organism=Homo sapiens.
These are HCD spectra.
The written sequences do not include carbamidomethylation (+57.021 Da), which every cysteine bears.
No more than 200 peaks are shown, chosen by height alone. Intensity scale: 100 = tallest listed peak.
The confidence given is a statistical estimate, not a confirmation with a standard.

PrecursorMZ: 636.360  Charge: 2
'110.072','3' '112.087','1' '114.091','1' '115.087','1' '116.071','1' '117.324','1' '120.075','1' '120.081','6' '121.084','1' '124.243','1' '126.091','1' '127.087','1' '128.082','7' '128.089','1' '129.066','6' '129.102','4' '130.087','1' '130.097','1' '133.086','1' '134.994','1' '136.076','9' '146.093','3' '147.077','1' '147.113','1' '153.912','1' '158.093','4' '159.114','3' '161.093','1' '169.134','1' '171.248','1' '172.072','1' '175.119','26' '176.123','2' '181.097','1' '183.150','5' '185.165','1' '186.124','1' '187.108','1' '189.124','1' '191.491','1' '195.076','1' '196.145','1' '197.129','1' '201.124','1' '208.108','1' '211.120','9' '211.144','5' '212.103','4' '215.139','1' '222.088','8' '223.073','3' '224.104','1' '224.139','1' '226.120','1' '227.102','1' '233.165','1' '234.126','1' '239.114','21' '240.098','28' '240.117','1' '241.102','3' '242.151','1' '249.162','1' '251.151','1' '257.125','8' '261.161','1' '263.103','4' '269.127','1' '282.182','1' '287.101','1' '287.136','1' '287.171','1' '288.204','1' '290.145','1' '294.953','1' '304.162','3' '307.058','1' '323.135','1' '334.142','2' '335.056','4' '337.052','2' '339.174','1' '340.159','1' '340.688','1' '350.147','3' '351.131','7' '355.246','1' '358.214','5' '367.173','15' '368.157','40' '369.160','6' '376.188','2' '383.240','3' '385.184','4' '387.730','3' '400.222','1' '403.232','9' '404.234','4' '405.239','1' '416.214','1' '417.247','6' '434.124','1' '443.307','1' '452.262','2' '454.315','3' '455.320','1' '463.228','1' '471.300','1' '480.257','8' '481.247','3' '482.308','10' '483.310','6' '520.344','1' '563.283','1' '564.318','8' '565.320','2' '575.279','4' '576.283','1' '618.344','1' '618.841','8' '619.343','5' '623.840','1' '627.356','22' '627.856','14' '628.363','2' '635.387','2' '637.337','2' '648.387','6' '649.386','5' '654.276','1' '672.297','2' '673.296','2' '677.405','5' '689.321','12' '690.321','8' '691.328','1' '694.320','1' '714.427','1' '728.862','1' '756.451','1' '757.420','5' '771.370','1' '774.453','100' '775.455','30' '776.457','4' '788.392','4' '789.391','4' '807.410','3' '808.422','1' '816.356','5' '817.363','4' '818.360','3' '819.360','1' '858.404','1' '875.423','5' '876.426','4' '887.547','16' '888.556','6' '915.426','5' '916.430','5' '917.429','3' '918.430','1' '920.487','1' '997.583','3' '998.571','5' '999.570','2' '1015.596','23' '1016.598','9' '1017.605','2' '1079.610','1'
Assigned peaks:
| m/z | ion |
|---|---|
| 175.12 | y1 |
| 304.16 | y2 |
| 417.25 | y3 |
| 564.32 | y4 |
| 677.41 | y5 |
| 774.45 | y6 |
| 387.73 | y6²⁺ |
| 1015.60 | y8 |
| 257.13 | b2 |
| 385.18 | b3 |
| 158.09 | y1-NH3 |
| 287.14 | y2-NH3 |
| 400.22 | y3-NH3 |
| 757.42 | y6-NH3 |
| 997.58 | y8-H2O |
| 998.57 | y8-NH3 |
| 239.11 | b2-H2O |
| 240.10 | b2-NH3 |
| 367.17 | b3-H2O |
| 368.16 | b3-NH3 |
| 480.26 | b4-H2O |
| 481.25 | b4-NH3 |
| 627.36 | precursor-H2O²⁺ |
| 183.15 | internal LP-CO |
| 211.14 | internal LP |
| 233.17 | internal LF-CO |
| 242.15 | internal QL |
| 261.16 | internal LF |
| 358.21 | internal PLF |
| 471.30 | internal LPLF |
| 112.09 | imm(R-NH3) |
| 120.08 | imm(F) |
| 121.08 | imm(F) 13C |
| 176.12 | y1 13C |
| 240.12 | b2-H2O 13C |
| 241.10 | b2-NH3 13C |
| 369.16 | b3-NH3 13C |
| 565.32 | y4 13C |
| 627.86 | precursor-H2O²⁺ 13C |
| 628.36 | precursor-H2O²⁺ 13C2 |
| 775.46 | y6 13C |
| 776.46 | y6 13C2 |
| 999.57 | y8-NH3 13C |
| 1016.60 | y8 13C |
| 1017.61 | y8 13C2 |
ID: QQQLPLFLER (confident, 99%)
Modifications: none
Monoisotopic mass: 1270.7034 Da
Explained intensity: 59%
Protein: DNA polymerase subunit gamma-1 (POLG, P54098)
Measured neutral mass: 1270.705 Da
Order not shown by the fragments: none